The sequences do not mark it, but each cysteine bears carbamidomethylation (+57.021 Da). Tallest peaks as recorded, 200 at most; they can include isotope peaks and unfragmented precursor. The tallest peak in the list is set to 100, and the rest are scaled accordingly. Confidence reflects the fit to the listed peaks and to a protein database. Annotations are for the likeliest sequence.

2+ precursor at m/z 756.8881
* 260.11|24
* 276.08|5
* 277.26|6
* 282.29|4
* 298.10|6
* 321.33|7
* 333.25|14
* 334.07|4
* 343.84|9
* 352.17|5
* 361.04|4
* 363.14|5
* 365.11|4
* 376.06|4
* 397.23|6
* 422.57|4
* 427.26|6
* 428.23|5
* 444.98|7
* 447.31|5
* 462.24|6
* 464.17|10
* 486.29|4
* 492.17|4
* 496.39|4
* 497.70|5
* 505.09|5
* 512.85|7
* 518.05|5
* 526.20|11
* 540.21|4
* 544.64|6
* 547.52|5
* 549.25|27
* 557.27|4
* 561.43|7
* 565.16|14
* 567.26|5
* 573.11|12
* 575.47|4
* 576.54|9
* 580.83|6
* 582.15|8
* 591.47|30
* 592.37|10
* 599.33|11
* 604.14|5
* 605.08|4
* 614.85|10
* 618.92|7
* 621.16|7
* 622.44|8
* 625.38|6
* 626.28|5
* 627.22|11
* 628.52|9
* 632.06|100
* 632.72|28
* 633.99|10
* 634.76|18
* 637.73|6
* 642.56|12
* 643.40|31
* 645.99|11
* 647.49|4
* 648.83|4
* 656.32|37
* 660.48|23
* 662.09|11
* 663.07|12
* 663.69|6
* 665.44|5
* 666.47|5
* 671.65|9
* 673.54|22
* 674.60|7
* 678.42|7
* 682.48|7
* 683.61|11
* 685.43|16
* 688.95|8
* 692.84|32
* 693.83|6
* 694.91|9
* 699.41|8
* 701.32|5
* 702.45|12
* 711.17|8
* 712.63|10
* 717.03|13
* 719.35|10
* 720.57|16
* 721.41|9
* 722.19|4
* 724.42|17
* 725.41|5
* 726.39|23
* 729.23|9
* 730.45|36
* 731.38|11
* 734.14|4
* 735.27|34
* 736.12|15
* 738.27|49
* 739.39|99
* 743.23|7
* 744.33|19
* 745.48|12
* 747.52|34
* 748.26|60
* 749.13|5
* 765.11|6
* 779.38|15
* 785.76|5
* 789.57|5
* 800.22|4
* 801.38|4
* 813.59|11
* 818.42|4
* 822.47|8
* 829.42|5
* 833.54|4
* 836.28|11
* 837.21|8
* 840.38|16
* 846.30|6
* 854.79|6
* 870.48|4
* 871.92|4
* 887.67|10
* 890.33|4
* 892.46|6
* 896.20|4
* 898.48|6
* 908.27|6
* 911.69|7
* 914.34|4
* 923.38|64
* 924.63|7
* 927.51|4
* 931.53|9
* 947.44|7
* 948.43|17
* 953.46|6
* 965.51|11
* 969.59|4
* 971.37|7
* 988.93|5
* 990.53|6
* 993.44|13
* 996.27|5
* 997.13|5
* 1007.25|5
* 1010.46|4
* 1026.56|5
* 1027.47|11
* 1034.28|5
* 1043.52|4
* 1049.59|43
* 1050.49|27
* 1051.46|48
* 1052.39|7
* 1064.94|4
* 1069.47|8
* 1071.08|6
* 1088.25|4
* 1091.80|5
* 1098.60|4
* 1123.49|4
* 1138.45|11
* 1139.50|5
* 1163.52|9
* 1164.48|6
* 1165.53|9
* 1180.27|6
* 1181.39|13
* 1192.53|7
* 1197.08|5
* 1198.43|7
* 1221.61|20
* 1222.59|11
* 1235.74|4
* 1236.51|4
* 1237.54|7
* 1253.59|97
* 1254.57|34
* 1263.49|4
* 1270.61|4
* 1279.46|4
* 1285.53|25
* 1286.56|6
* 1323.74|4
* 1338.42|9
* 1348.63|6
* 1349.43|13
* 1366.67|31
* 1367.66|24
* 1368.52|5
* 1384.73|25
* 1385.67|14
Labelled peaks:
* 260.11 = y2 +IK
* 673.54 = y6
* 744.33 = y7 +A
* 948.43 = y9 +GF
* 1049.59 = y10 +T
* 1221.61 = y12 +GD
* 1384.73 = y13 +Y
* 692.84 = y13++
* 464.17 = b4
* 565.16 = b5 +T
* 622.44 = b6 +G
* 840.38 = b8 +FA
* 1253.59 = b12
* 1366.67 = b13 +I
* 599.33 = y5-NH3
* 726.39 = y7-H2O
* 931.53 = y9-NH3
* 822.47 = b8-H2O
* 1348.63 = b13-H2O
* 748.26 = parent-H2O++
* 674.60 = y6 isotope
* 745.48 = y7 isotope
* 1050.49 = y10 isotope
* 1222.59 = y12 isotope
* 1254.57 = b12 isotope
* 1385.67 = y13 isotope
Proposed peptide: KYGDTGFAGQLDIK
ID confidence: 99%
Calculated mass: 1511.7620 Da
Error: -0.2 ppm
Share of listed intensity explained: 25%
Cleavages seen: 9 of 13
From protein: glutamate synthase (ferredoxin) (KP509_38G027700, A0A8T2Q2J3)
Stretches of unproven order: G3-D4, G9-D12

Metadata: The sample material stems from Ceratopteris richardii. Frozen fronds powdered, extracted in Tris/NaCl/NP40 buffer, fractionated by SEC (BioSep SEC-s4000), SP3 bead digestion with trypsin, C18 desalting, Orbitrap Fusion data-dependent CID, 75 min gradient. Sample conditions: run type: fraction series; material: frond extract; extract: native extract, size exclusion chromatography. The proteins were cleaved with trypsin. Mass spectrometer used: Orbitrap Fusion. Fragment masses are of low resolution, good to about 0.5 m/z.